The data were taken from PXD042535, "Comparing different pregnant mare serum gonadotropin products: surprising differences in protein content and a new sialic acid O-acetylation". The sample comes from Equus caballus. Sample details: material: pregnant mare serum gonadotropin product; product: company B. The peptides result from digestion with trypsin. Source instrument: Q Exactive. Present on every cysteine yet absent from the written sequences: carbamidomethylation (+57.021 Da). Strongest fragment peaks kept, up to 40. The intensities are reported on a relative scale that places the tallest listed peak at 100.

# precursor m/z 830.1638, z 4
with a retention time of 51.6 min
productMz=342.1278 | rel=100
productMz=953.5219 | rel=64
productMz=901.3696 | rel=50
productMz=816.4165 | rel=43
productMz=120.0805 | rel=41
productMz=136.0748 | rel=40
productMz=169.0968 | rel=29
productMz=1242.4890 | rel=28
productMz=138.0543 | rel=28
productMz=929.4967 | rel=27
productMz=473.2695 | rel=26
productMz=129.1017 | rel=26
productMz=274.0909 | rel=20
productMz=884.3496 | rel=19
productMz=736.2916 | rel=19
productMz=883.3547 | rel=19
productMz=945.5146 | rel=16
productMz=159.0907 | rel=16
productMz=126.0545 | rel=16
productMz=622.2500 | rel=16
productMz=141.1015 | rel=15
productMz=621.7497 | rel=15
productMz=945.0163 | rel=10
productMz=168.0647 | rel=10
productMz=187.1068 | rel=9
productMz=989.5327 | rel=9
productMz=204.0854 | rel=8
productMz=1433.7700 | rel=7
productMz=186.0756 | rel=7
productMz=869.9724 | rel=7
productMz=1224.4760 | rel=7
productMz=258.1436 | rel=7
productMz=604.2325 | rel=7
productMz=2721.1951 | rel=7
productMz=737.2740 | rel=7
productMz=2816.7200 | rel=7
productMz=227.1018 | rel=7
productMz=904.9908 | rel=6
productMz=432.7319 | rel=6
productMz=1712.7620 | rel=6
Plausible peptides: {"QPYSYDFPEDVAPALGTSLSHLLGATNPTQK": "toss-up, 60%"}
Ions assigned: 342.13 internal PED, 953.52 y19++, 901.37 b7+, 816.42 y8+, 120.08 Imm-F, 136.07 Imm-Y, 169.10 internal AP, 1242.49 b10+, 929.50 y9+, 473.27 y4+, 129.10 y1-H2O+, 884.35 b7-NH3+, 736.29 b6-H2O+, 883.35 b7-H2O+, 622.25 b5-NH3+, 141.10 internal AP-CO, 1224.48 b10-H2O+, 258.14 y2-NH3+, 737.27 b6-NH3+, 227.10 internal PE, 904.99 y18++